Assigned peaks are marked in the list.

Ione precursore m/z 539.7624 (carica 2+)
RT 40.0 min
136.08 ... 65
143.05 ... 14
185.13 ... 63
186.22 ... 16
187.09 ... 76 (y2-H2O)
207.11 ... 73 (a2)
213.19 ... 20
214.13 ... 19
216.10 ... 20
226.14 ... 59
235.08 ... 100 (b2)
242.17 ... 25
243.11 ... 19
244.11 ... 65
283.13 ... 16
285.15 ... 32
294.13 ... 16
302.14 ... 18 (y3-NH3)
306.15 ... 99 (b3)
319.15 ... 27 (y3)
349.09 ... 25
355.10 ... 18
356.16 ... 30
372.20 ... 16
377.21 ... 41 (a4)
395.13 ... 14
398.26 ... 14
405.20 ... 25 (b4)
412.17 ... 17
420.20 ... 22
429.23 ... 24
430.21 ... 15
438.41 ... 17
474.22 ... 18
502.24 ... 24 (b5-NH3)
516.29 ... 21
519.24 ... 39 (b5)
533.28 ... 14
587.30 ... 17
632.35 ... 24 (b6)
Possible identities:
#1 YAAVNLQNEG (confidence 0.99)
PTMs: none
Calculated mass: 1077.5091 Da
Precursor mass error: +1.1 ppm
Bond coverage: 6 of 9
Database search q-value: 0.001
Residues whose order the peaks leave open: Y1-A2, N8-G10

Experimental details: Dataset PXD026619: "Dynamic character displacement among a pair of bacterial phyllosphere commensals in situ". Organisms in this study: Rhizobium sp. Leaf68 and Sphingomonas sp. Leaf257. Proteins were proteolysed with trypsin. Instrument: Orbitrap Fusion, HCD. Fragments were measured at unit resolution, so match them within 0.5 m/z.